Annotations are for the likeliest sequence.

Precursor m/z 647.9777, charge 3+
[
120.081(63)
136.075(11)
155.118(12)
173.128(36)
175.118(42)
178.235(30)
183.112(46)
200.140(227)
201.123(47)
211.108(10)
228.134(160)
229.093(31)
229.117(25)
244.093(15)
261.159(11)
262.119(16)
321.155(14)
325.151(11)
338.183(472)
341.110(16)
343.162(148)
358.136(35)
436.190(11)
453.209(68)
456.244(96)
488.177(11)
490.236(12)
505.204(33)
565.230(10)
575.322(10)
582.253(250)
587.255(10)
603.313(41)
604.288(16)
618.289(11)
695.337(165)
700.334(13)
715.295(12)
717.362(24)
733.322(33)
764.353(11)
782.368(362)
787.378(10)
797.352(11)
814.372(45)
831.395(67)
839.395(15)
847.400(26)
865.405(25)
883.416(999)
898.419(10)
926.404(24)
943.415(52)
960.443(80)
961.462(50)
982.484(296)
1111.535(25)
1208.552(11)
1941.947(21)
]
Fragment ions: 175.118 [y1] | 338.183 [y2] | 453.209 [y3] | 582.253 [y4] | 695.337 [y5] | 782.368 [y6] | 883.416 [y7] | 982.484 [y8] | 1111.535 [y9] | 228.134 [b2] | 343.162 [b3] | 456.244 [b4] | 603.313 [b5] | 717.362 [b6] | 831.395 [b7] | 960.443 [b8] | 321.155 [y2-NH3] | 565.230 [y4-NH3] | 764.353 [y6-H2O] | 865.405 [y7-H2O] | 1208.552 [y10-NH3] | 604.288 [y10-H2O(2+)] | 211.108 [b2-NH3] | 325.151 [b3-H2O] | 700.334 [b6-NH3] | 814.372 [b7-NH3] | 943.415 [b8-NH3] | 200.140 [a2] | 575.322 [a5] | 173.128 [internal-VT-CO] | 183.112 [internal-VT-H2O] | 201.123 [internal-VT] | 229.093 [internal-NN] | 229.117 [internal-LD] | 244.093 [internal-NE] | 261.159 [internal-LF] | 262.119 [internal-FN] | 358.136 [internal-NNE] | 505.204 [internal-FNNE] | 120.081 [Imm-F] | 136.075 [Imm-Y]
Plausible peptides:
#1 NLDLFNNEVTSIEDYR [99%]
Mods: none | Molecular formula: C84H128N22O31 | Error: -0.2 ppm | Share of listed intensity explained: 93% | Backbone bonds with an ion: 14 of 15 | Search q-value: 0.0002 | Measured neutral mass: 1940.911 Da | Stretches of unproven order: N1-L2

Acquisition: The study's record names Spodoptera frugiperda and Trichoplusia ni. Experimental condition: strain: High Five; material: cells; extract: tryptic peptides, high pH reversed-phase prefractionated; method: MaxQuant Andromeda peak list, HCD FTMS. The digesting enzyme was trypsin. Fragment peaks have been charge-reduced to 1+ wherever their charge could be determined.